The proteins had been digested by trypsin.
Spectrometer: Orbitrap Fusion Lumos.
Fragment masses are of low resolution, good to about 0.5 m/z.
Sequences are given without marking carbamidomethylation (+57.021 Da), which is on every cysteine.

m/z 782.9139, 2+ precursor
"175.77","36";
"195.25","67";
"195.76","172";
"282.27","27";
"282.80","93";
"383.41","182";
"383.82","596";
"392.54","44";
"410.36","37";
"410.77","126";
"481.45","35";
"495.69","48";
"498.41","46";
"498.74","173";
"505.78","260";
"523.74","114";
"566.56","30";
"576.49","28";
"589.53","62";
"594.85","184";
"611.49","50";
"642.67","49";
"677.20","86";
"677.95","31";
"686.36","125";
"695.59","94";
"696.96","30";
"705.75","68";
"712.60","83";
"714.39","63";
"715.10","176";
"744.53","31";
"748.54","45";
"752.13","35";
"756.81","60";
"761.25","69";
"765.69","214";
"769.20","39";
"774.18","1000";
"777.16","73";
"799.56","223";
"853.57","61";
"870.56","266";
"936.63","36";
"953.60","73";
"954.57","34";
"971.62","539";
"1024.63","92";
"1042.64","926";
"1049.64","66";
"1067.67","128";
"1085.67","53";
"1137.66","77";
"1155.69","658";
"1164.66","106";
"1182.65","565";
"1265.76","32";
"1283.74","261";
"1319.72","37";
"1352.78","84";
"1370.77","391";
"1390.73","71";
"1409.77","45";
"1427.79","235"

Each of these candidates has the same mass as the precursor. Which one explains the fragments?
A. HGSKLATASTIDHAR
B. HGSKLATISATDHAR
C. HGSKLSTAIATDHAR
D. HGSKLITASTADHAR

Answer: A
Looking at matched b and y ions, we get 27 for A, 21 for B, 20 for C and 20 for D.

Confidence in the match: very high, 99%
Ions assigned:
195.25,b2
282.27,b3
383.41,y3
383.82,b8 2+
410.36,b4
481.45,y4-NH3
498.41,y4
566.56,a6
576.49,b6-H2O
611.49,y5
642.67,y12 2+
686.36,y13 2+
695.59,b7
712.60,y6
714.39,y14 2+
748.54,b8-H2O
774.18,prec-H2O 2+
799.56,y7
870.56,y8
936.63,b10-H2O
953.60,y9-H2O
971.62,y9
1024.63,y10-H2O
1042.64,y10
1049.64,b11-H2O
1067.67,b11
1137.66,y11-H2O
1155.69,y11
1164.66,b12-H2O
1182.65,b12
1265.76,y12-H2O
1283.74,y12
1319.72,b13
1352.78,y13-H2O
1370.77,y13
1390.73,b14
1409.77,y14-H2O
1427.79,y14